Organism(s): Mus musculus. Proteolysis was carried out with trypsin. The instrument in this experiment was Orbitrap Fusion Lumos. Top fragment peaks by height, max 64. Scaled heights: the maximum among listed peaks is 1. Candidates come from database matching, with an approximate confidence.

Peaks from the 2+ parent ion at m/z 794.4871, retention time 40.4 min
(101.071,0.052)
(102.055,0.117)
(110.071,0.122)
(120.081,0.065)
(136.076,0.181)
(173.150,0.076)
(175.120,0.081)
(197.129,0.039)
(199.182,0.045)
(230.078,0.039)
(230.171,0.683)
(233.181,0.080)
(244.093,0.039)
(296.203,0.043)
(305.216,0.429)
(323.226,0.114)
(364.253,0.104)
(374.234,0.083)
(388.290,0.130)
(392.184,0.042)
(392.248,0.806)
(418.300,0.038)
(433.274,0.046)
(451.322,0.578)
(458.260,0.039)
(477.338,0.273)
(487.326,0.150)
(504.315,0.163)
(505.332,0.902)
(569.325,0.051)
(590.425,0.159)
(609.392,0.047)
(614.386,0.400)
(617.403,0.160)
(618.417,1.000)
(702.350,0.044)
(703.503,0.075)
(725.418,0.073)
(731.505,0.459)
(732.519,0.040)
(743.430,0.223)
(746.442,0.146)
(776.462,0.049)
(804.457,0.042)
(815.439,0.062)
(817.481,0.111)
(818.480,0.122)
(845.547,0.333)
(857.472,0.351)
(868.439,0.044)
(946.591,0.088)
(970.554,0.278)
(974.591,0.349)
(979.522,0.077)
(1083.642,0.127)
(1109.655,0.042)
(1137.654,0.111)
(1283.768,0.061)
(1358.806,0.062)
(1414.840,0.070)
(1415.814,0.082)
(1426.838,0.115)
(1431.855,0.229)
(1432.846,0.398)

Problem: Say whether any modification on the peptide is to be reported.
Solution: Yes, specifically a TMTpro tag on the N-terminus and a TMTpro tag on K8.

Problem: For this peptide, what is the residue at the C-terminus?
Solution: K, that is, lysine.

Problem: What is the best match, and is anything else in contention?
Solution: [TMTpro]-SIILNEYK[TMTpro]
Probability: 99%

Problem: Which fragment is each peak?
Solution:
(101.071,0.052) [n/a]
(102.055,0.117) [immonium E]
(110.071,0.122) [n/a]
(120.081,0.065) [n/a]
(136.076,0.181) [immonium Y]
(173.150,0.076) [n/a]
(175.120,0.081) [n/a]
(197.129,0.039) [n/a]
(199.182,0.045) [n/a]
(230.078,0.039) [n/a]
(230.171,0.683) [n/a]
(233.181,0.080) [n/a]
(244.093,0.039) [NE internal]
(296.203,0.043) [n/a]
(305.216,0.429) [tag ion]
(323.226,0.114) [n/a]
(364.253,0.104) [a1]
(374.234,0.083) [n/a]
(388.290,0.130) [n/a]
(392.184,0.042) [n/a]
(392.248,0.806) [b1]
(418.300,0.038) [n/a]
(433.274,0.046) [n/a]
(451.322,0.578) [y1]
(458.260,0.039) [n/a]
(477.338,0.273) [a2]
(487.326,0.150) [b2-H2O]
(504.315,0.163) [n/a]
(505.332,0.902) [b2]
(569.325,0.051) [n/a]
(590.425,0.159) [a3]
(609.392,0.047) [n/a]
(614.386,0.400) [y2]
(617.403,0.160) [n/a]
(618.417,1.000) [b3]
(702.350,0.044) [n/a]
(703.503,0.075) [a4]
(725.418,0.073) [y3-H2O]
(731.505,0.459) [b4]
(732.519,0.040) [n/a]
(743.430,0.223) [y3]
(746.442,0.146) [n/a]
(776.462,0.049) [n/a]
(804.457,0.042) [n/a]
(815.439,0.062) [n/a]
(817.481,0.111) [n/a]
(818.480,0.122) [n/a]
(845.547,0.333) [b5]
(857.472,0.351) [y4]
(868.439,0.044) [n/a]
(946.591,0.088) [a6]
(970.554,0.278) [y5]
(974.591,0.349) [b6]
(979.522,0.077) [n/a]
(1083.642,0.127) [y6]
(1109.655,0.042) [a7]
(1137.654,0.111) [b7]
(1283.768,0.061) [n/a]
(1358.806,0.062) [n/a]
(1414.840,0.070) [n/a]
(1415.814,0.082) [n/a]
(1426.838,0.115) [n/a]
(1431.855,0.229) [n/a]
(1432.846,0.398) [n/a]

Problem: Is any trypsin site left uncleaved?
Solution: No site was missed.